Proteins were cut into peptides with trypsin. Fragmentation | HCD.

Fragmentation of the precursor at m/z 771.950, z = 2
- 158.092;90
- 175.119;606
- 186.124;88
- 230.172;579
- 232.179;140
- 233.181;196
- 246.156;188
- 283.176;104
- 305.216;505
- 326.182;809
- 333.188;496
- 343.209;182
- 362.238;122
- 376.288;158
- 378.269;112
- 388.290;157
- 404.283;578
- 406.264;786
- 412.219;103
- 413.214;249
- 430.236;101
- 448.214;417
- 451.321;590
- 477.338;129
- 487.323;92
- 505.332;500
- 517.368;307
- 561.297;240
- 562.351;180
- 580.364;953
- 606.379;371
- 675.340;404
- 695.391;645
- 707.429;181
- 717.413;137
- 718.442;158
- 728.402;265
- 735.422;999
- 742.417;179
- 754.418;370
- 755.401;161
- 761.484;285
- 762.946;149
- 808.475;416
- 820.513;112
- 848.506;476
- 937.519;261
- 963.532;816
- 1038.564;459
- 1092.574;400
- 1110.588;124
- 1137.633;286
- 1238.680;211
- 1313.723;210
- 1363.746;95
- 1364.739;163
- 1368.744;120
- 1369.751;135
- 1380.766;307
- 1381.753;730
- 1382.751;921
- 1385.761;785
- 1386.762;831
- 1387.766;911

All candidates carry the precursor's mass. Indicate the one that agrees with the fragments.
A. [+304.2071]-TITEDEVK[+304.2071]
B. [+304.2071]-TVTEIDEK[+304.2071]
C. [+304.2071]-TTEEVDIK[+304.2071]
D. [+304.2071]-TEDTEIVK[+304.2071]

Answer: B

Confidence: 0.99
Fragment assignments:
305.216  whole tag
378.269  a1
406.264  b1
451.321  y1
477.338  a2
487.323  b2-H2O
505.332  b2
562.351  y2-H2O
580.364  y2
606.379  b3
695.391  y3
707.429  a4
717.413  b4-H2O
735.422  b4
762.946  p-H2O²⁺
808.475  y4
820.513  a5
848.506  b5
937.519  y5
963.532  b6
1038.564  y6
1092.574  b7
1137.633  y7